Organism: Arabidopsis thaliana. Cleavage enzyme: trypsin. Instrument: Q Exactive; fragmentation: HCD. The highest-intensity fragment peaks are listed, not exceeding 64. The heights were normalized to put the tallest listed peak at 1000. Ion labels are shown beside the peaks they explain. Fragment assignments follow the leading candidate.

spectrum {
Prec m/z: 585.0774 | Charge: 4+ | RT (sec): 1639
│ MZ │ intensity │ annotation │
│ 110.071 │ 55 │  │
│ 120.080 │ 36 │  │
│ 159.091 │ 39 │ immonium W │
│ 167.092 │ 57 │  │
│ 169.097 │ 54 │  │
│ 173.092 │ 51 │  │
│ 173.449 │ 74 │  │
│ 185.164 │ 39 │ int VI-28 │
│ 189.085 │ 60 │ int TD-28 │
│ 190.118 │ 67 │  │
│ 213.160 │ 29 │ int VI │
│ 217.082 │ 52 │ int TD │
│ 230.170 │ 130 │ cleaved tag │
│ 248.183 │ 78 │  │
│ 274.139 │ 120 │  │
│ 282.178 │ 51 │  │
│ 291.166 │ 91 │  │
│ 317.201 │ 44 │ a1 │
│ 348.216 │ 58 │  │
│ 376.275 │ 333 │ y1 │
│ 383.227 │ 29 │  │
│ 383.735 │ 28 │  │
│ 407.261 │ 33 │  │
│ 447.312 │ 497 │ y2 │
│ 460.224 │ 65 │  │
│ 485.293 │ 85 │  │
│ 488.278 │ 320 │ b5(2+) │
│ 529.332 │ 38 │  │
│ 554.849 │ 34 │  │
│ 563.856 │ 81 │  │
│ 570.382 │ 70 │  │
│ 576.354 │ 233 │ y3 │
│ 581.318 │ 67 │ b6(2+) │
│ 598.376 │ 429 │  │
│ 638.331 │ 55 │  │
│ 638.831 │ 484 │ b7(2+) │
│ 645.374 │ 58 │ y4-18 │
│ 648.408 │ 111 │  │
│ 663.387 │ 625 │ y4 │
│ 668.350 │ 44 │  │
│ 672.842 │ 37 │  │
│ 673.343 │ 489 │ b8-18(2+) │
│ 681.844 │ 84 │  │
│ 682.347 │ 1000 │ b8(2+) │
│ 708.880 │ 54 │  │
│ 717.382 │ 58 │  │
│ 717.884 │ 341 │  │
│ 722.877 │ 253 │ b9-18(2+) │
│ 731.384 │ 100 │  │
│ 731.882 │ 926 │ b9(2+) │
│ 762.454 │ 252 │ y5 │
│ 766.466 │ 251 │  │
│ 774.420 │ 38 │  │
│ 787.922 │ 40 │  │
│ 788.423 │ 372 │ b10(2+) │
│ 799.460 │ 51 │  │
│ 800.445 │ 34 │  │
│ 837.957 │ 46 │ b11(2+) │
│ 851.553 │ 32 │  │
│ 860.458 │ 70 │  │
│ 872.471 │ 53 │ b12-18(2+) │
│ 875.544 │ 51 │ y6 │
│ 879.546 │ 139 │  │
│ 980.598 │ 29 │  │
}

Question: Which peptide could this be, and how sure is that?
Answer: (tmt)-DGK(tmt)TDWDSVIVSEAK(tmt), probability 0.99

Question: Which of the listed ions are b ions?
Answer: b5, b6, b7, b8, b9, b10 and b11.